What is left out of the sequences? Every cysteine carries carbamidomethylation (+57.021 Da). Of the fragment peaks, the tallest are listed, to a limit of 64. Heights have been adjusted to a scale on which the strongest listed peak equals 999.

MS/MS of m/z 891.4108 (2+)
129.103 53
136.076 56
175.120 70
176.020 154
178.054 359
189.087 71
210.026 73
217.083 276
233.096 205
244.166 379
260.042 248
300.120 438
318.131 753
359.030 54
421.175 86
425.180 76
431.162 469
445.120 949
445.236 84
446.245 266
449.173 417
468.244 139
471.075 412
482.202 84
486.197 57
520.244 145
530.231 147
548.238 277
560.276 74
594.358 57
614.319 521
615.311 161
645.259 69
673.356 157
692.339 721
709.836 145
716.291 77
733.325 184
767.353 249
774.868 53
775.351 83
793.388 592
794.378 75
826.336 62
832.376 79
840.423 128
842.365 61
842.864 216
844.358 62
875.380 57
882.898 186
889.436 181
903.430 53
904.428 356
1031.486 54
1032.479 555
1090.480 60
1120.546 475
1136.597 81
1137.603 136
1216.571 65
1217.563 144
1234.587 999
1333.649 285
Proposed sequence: SETMVNAQQTPLGT[Phospho]PK, 0.98
Chemical formula: C71H121N20O29PS
Mass error: +0.2 ppm
Residues whose order the peaks leave open: S1-E2, P11-L12, P15-K16
Peak assignments: y1-H2O 129.103; a2 189.087; b2 217.083; internal-TM 233.096; y2 244.166; b3-H2O 300.120; b3 318.131; a4 421.175; y3 425.180; b4-H2O 431.162; b4 449.173; y4 482.202; a5 520.244; b5-H2O 530.231; b5 548.238; y6-H3PO4 594.358; b6-NH3 645.259; y6 692.339; b7-NH3 716.291; b7 733.325; y14-NH3 2+ 774.868; y7 793.388; b8-NH3 844.358; precursor-NH3 2+ 882.898; y8-H2O 903.430; y8-NH3 904.428; y9-H2O 1031.486; y9-NH3 1032.479; b10 1090.480; y10 1120.546; y11-H3PO4 1136.597; y11-H2O 1216.571; y11-NH3 1217.563; y11 1234.587; y12 1333.649

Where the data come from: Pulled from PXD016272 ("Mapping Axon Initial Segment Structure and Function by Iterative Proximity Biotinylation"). The sample derives from Rattus norvegicus. Conditions of this sample: strain: Sprague-Dawley; material: primary hippocampal neurons; extract: streptavidin pull-down of biotinylated proteins. Proteolytic enzyme: trypsin. Fragmented using HCD.